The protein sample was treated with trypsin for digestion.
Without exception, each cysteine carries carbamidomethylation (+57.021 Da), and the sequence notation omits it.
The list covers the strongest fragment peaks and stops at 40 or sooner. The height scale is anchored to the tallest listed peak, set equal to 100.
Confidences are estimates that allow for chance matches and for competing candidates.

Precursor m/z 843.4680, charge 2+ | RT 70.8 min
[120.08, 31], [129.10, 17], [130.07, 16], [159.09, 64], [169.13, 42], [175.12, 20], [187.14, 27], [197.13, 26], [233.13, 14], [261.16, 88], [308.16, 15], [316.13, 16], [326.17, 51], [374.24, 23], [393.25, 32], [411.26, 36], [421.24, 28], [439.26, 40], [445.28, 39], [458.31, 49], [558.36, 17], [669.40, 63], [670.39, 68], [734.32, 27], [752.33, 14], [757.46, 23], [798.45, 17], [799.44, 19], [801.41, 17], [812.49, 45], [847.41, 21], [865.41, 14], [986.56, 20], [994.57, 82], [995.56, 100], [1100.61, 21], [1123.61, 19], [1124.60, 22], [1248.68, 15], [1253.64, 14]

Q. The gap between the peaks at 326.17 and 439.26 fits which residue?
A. Measured gap 113.09 versus residue mass 113.08: a match to leucine or isoleucine (L/I).

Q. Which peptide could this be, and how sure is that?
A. (-17.03)-QLTIFNTQAQIAIGGK (prob. 99%)

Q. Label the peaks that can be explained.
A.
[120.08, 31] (immonium F), [129.10, 17] (y1-H2O), [130.07, 16] (unassigned), [159.09, 64] (unassigned), [169.13, 42] (unassigned), [175.12, 20] (unassigned), [187.14, 27] (unassigned), [197.13, 26] (a2), [233.13, 14] (unassigned), [261.16, 88] (y3), [308.16, 15] (b3-H2O), [316.13, 16] (unassigned), [326.17, 51] (b3), [374.24, 23] (y4), [393.25, 32] (unassigned), [411.26, 36] (a4), [421.24, 28] (b4-H2O), [439.26, 40] (b4), [445.28, 39] (y5), [458.31, 49] (unassigned), [558.36, 17] (y6), [669.40, 63] (unassigned), [670.39, 68] (unassigned), [734.32, 27] (unassigned), [752.33, 14] (unassigned), [757.46, 23] (y8), [798.45, 17] (unassigned), [799.44, 19] (unassigned), [801.41, 17] (b7), [812.49, 45] (unassigned), [847.41, 21] (unassigned), [865.41, 14] (unassigned), [986.56, 20] (y10), [994.57, 82] (unassigned), [995.56, 100] (unassigned), [1100.61, 21] (y11), [1123.61, 19] (unassigned), [1124.60, 22] (unassigned), [1248.68, 15] (unassigned), [1253.64, 14] (unassigned)
Likely interfering peptide: M(+15.99)LSATTMIVQWEEPVEPNGLIR, 3+, precursor 844.10. Ions: y1 175.12, y4 458.31, y6 669.40, b7 752.33, y7 798.45, b8 865.41, y9 994.57, y10 1123.61